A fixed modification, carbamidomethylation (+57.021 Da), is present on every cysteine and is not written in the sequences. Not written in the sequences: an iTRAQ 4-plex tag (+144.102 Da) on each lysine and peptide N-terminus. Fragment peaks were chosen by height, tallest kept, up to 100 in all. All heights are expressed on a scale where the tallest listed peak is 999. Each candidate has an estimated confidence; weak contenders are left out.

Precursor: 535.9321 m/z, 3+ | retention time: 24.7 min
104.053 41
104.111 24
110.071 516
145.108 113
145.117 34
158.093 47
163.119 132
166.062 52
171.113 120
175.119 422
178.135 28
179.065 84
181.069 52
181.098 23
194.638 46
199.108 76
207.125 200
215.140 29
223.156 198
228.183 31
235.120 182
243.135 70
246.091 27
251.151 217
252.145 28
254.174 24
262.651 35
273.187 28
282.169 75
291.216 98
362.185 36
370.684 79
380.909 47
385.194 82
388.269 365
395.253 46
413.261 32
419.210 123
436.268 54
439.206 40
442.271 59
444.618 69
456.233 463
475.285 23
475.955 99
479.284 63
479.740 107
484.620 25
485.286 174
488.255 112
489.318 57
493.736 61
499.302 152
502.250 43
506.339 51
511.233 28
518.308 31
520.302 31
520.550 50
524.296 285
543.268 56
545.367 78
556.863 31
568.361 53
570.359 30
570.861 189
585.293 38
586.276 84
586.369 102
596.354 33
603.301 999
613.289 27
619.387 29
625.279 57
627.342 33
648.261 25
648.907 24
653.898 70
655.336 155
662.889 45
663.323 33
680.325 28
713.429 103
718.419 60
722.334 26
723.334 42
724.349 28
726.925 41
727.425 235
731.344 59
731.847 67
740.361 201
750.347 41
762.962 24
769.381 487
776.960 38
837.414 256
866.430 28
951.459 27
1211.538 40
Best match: HLEMNPHFGSHR
Confidence in the match: near certain
Mods: only the fixed ones
Chemical formula: C67[13C]3H104N23[15N]O18S
Bond coverage: 9 of 11
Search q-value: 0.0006
Measured neutral mass: 1604.774 Da
Residues the ladder does not order: G9-H11
Annotated peaks: immonium M 104.053 | immonium H 110.071 | cleaved tag 145.108 | y1-NH3 158.093 | y1 175.119 | int. PH-CO 207.125 | int. LE-CO 215.140 | int. PH 235.120 | int. LE 243.135 | int. MN 246.091 | a1 254.174 | b3++ 262.651 | b1 282.169 | y6++ 370.684 | b5++ 385.194 | b2 395.253 | y7++ 419.210 | y4-NH3 439.206 | y4 456.233 | b7-NH3++ 493.736 | b7++ 502.250 | b3 524.296 | y5-H2O 585.293 | y5-NH3 586.276 | y5 603.301 | a4 627.342 | b4 655.336 | y6-NH3 723.334 | y6-NH3 isotope 724.349 | y6 740.361 | b5 769.381 | y7 837.414 | b6 866.430 | y8 951.459 | y10 1211.538

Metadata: This sample is of Homo sapiens origin. Quantitative proteomics comparing a metastatic clone of the colorectal cancer cell line HCT116 with its non-metastatic parent clone. Samples were iTRAQ 4-plex labelled (metastatic: 116/117. Recorded for this sample: strain: HCT116; material: cells; health: colorectal cancer; itraq mix: metastatic clone (116, 117) vs non-metastatic parent clone (114, 115). The enzyme used for digestion was trypsin. Instrument of acquisition: LTQ Orbitrap Velos.